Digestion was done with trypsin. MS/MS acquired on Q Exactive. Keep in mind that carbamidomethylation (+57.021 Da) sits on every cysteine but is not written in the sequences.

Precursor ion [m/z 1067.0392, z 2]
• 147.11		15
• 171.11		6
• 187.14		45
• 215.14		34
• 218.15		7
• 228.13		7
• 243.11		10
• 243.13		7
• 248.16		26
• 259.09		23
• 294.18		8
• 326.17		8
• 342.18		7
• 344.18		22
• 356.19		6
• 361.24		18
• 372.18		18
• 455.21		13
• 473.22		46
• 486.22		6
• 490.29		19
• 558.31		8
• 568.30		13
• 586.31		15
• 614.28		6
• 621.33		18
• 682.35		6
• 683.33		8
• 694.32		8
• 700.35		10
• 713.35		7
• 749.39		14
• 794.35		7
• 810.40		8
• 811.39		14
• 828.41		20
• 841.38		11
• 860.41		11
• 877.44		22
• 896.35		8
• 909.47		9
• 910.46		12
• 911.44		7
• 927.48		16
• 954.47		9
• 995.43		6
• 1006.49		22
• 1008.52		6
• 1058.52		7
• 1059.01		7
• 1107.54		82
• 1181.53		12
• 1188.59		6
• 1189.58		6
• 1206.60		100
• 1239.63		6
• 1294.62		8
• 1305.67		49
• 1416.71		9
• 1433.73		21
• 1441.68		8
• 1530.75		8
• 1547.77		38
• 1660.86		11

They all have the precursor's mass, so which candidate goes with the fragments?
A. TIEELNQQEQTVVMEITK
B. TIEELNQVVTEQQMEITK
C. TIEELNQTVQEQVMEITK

B, peptide TIEELNQVVTEQQMEITK. b and y ions with a match: 15 for A, 21 for B and 15 for C.

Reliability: 99%
Ion assignments: y10 at 1206.60 | y9 at 1107.54 | y11 at 1305.67 | b4 at 473.22 | a2 at 187.14 | y13 at 1547.77 | b2 at 215.14 | y2 at 248.16 | int(EE) at 259.09 | b3 at 344.18 | y7 at 877.44 | y8 at 1006.49 | y12 at 1433.73 | b7 at 828.41 | y4 at 490.29 | y5 at 621.33 | y3 at 361.24 | int(IEE) at 372.18 | b8 at 927.48 | b5 at 586.31 | y1 at 147.11 | y6 at 749.39 | b7-NH3 at 811.39 | b4-H2O at 455.21 | b5-H2O at 568.30 | b8-NH3 at 910.46 | y14 at 1660.86 | b6 at 700.35 | int(NQ) at 243.11 | b8-H2O at 909.47 | y12-NH3 at 1416.71 | b6-NH3 at 683.33 | b7-H2O at 810.40 | a5 at 558.31 | y13-NH3 at 1530.75 | b3-H2O at 326.17 | int(NQV) at 342.18 | int(IE) at 243.13 | int(LN) at 228.13 | precursor-NH3++ at 1058.52 | int(LNQ) at 356.19 | int(EELN) at 486.22 | b6-H2O at 682.35 | y10-NH3 at 1189.58 | y10-H2O at 1188.59
Likely interfering peptide: ALENEHFISVVGDDFEDAK, charge 2, m/z 1068.00; its peaks: y2 at 218.15 | b6 at 694.32 | b7 at 841.38 | y8 at 896.35 | b8 at 954.47 | y9 at 995.43 | y11 at 1181.53 | b11 at 1239.63 | y12 at 1294.62 | y13 at 1441.68